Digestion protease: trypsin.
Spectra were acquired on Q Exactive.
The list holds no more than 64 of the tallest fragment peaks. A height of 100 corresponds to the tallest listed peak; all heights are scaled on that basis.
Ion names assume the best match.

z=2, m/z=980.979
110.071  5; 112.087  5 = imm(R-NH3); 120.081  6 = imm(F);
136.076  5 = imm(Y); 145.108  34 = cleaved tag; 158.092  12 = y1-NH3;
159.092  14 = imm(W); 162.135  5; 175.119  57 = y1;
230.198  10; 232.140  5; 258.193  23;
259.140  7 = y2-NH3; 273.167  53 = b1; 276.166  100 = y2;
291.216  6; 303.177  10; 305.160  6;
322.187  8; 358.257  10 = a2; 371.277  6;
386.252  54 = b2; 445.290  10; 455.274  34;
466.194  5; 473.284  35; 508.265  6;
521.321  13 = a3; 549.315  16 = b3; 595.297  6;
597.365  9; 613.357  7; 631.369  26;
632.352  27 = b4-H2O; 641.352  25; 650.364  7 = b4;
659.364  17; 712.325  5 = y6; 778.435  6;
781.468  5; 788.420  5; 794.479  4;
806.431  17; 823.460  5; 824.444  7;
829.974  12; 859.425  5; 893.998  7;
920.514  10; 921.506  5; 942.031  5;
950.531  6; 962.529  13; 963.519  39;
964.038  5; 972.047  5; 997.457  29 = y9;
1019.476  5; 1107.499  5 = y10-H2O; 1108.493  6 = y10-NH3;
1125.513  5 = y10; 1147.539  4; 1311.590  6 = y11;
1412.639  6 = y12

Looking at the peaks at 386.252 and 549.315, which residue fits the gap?
For a gap of 163.063, the match is tyrosine (Y), with residue mass 163.063.

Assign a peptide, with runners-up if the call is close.
1. [iTRAQ4plex]-QLYTWQPTSSFSDTR (99%)

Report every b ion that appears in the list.
b1, b2, b3 and b4.